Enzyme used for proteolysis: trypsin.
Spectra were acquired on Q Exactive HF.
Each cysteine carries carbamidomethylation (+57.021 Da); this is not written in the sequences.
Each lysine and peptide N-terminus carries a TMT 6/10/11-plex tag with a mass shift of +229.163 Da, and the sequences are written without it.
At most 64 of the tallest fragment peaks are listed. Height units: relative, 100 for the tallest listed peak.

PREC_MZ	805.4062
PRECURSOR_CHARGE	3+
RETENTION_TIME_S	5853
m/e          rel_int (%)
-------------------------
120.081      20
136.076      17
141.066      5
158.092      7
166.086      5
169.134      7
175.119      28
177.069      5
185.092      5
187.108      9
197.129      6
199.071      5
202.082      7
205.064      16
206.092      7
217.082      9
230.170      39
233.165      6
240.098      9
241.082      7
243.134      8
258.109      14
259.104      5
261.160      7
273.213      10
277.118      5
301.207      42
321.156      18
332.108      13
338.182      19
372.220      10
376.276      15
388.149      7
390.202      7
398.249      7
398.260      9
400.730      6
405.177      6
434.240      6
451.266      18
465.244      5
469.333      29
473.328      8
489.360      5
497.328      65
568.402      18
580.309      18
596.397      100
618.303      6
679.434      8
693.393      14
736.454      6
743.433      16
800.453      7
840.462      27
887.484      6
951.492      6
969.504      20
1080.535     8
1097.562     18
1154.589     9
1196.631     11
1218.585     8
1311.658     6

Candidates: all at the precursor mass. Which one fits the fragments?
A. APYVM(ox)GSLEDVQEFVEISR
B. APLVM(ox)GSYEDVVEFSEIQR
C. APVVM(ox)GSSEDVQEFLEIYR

C, that is, APVVM(ox)GSSEDVQEFLEIYR.

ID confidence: 0.99
Interpreted peaks:
m/z 120.081: imm(F)
m/z 136.076: imm(Y)
m/z 158.092: y1-NH3
m/z 169.134: PV-CO internal
m/z 175.119: y1
m/z 177.069: M(ox)G-CO internal
m/z 197.129: PV internal
m/z 199.071: SE-H2O internal
m/z 205.064: M(ox)G internal
m/z 217.082: SE internal
m/z 230.170: cleaved tag
m/z 233.165: FL-CO internal
m/z 240.098: QE-H2O internal
m/z 243.134: LE internal
m/z 258.109: QE internal
m/z 261.160: FL internal
m/z 273.213: a1
m/z 277.118: EF internal
m/z 301.207: b1
m/z 321.156: y2-NH3
m/z 332.108: SED internal
m/z 338.182: y2
m/z 390.202: EFL internal
m/z 398.260: b2
m/z 405.177: QEF internal
m/z 434.240: y3-NH3
m/z 451.266: y3
m/z 469.333: a3
m/z 497.328: b3
m/z 568.402: a4
m/z 580.309: y4
m/z 596.397: b4
m/z 679.434: b5-CH4SO
m/z 693.393: y5
m/z 736.454: b6-CH4SO
m/z 743.433: b5
m/z 800.453: b6
m/z 840.462: y6
m/z 887.484: b7
m/z 951.492: y7-H2O
m/z 969.504: y7
m/z 1080.535: y8-NH3
m/z 1097.562: y8
m/z 1154.589: b10-CH4SO
m/z 1196.631: y9
m/z 1218.585: b10
m/z 1311.658: y10